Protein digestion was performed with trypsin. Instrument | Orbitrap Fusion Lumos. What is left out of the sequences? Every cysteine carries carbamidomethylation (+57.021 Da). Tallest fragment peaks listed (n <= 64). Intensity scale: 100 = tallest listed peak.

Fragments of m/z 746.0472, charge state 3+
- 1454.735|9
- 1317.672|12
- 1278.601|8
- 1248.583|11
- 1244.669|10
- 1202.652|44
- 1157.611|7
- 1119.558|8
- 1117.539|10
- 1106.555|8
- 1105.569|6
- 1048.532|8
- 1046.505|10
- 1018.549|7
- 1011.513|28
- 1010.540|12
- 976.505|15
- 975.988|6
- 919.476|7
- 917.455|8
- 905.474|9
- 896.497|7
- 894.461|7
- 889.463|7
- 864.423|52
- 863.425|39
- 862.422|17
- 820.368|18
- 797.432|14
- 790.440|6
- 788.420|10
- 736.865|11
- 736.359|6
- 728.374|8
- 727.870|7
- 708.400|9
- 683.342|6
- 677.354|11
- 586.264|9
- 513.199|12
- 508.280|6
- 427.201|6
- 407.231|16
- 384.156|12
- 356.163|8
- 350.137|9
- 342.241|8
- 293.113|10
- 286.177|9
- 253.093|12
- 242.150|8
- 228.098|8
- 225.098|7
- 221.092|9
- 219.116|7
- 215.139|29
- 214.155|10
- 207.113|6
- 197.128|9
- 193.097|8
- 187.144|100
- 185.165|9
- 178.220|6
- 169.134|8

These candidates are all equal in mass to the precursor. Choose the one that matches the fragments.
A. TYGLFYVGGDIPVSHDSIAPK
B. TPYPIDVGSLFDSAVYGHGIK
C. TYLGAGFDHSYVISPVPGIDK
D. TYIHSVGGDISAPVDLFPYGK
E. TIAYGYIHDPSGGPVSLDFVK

Option: E; peptide: TIAYGYIHDPSGGPVSLDFVK. Ion matches (b and y): 0 for A, 1 for B, 0 for C, 0 for D and 15 for E.

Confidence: firm
Fragment annotation: 187.144 (a2); 1202.652 (y12); 215.139 (b2); 1011.513 (y19(2+)); 1317.672 (y13); 384.156 (internal YGY); 708.400 (y6); 286.177 (b3); 197.128 (y3(2+)); 1454.735 (y14); 728.374 (y14(2+) isotope); 894.461 (y17(2+)); 727.870 (y14(2+)); 919.476 (b8); 1018.549 (y10); 1105.569 (y11); 790.440 (y7-17); 508.280 (y4); 975.988 (y18(2+))